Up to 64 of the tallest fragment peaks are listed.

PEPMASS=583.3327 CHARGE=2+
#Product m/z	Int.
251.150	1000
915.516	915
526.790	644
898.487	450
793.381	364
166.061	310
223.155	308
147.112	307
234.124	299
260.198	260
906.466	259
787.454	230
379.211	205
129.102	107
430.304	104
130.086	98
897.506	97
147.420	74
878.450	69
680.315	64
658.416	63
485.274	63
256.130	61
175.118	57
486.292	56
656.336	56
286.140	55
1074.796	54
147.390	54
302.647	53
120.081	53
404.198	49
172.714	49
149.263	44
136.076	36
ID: LHQEIDGILK (prob. 0.99)
Monoisotopic mass: 1164.6503 Da
Precursor mass error: +0.5 ppm
Bonds covered: 8 of 9
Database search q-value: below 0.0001
Order not shown by the fragments: I5-D6
Fragment matches:
147.112: y1
260.198: y2
430.304: y4
658.416: y6
787.454: y7
915.516: y8
526.790: y9(2+)
251.150: b2
379.211: b3
793.381: b7
906.466: b8
129.102: y1-18
130.086: y1-17
897.506: y8-18
898.487: y8-17
223.155: a2
286.140: internal-IDG

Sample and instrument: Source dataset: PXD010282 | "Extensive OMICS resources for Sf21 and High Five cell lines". Species listed for the study: Spodoptera frugiperda and Trichoplusia ni. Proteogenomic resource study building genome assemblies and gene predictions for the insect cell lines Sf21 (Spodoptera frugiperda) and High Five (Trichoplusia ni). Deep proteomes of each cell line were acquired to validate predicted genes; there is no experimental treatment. Sample details: strain: High Five; material: cells; extract: tryptic peptides, high pH reversed-phase prefractionated; method: MaxQuant Andromeda peak list, HCD FTMS. The proteins were cleaved with trypsin. Processing: isotope clusters collapsed and converted to charge 1; other peaks left as measured.